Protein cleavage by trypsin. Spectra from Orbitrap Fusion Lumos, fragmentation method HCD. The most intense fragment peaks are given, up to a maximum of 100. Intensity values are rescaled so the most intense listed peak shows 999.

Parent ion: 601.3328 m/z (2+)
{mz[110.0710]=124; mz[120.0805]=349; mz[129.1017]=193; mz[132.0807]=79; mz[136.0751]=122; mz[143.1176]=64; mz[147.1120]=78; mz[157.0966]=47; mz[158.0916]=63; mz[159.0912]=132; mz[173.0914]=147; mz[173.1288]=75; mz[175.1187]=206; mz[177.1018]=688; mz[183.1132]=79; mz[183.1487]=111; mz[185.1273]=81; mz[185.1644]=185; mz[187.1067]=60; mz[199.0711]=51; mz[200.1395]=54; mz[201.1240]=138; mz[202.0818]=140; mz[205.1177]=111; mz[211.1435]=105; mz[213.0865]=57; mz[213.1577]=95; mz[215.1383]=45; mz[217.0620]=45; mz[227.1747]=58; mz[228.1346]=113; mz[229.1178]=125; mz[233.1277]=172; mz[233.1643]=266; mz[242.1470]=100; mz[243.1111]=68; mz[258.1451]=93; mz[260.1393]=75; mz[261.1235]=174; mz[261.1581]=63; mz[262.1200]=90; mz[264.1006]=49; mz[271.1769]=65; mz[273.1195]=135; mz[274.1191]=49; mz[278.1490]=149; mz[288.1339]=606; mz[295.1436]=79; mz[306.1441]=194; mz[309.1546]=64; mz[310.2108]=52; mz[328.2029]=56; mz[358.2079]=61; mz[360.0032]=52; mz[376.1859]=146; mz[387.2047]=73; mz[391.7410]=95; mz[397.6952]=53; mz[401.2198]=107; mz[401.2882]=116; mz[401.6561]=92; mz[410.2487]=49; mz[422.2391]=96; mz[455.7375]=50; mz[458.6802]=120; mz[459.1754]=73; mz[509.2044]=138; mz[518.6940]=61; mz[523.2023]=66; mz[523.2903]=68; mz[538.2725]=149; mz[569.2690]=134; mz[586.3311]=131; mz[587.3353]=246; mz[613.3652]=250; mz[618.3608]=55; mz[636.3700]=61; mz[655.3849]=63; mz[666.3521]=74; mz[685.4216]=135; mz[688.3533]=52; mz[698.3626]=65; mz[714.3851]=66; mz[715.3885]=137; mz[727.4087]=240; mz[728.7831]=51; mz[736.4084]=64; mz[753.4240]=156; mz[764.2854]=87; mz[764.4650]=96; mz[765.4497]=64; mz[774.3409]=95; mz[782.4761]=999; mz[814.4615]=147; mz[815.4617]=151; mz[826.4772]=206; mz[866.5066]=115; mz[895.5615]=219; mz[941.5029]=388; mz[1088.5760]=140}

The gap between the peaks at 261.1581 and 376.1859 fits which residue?
Here the gap is 115.0278, a match for aspartate (D) with its residue mass of 115.0269.

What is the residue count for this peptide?
10 residues.

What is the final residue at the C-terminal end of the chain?
Arginine (R).

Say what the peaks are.
y8 = 941.5029 | F immonium = 120.0805 | a2 = 233.1643 | y5 = 613.3652 | y6 = 727.4087 | y1 = 175.1187 | y7 = 826.4772 | b3 = 376.1859 | y9 = 1088.5760 | y3 = 401.2882 | y2-NH3 = 271.1769 | b2 = 261.1581 | y1-NH3 = 158.0916

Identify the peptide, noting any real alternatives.
IFDVNPDILR [99%]

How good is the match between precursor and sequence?
Expected m/z 601.3324; deviation +0.6 ppm.

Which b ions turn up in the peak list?
b2 and b3.